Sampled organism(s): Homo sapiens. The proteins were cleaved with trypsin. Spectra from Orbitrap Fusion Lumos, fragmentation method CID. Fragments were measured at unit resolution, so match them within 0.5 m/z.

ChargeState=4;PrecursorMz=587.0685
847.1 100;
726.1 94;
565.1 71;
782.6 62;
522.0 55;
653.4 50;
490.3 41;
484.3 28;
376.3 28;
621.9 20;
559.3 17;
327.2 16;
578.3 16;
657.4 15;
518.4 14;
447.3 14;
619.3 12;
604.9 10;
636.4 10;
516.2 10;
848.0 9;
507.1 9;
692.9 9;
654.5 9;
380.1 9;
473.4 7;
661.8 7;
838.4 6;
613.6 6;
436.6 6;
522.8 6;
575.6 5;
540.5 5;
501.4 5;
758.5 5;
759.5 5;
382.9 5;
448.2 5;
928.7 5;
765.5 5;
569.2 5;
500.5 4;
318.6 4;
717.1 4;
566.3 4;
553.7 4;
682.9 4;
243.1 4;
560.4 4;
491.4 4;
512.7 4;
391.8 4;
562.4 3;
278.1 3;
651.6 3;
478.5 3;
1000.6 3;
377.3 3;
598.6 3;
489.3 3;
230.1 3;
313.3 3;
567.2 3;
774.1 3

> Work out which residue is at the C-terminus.
Lysine, i.e. K.

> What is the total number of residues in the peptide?
Peptide length = 15 residues.

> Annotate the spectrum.
327.2 y3^2+
376.3 y1
377.3 y1 13C
473.4 y2-17
490.3 y2
491.4 y2 13C
540.5 b7^2+
604.9 b8^2+
636.4 y3-17
653.4 y3
654.5 y3 13C
726.1 b10^2+
782.6 b11^2+ or y4
847.1 b12^2+
928.7 b13^2+

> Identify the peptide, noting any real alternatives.
[TMT6plex]-LQHQTELENQLEYNK[TMT6plex]
Est. probability: 99%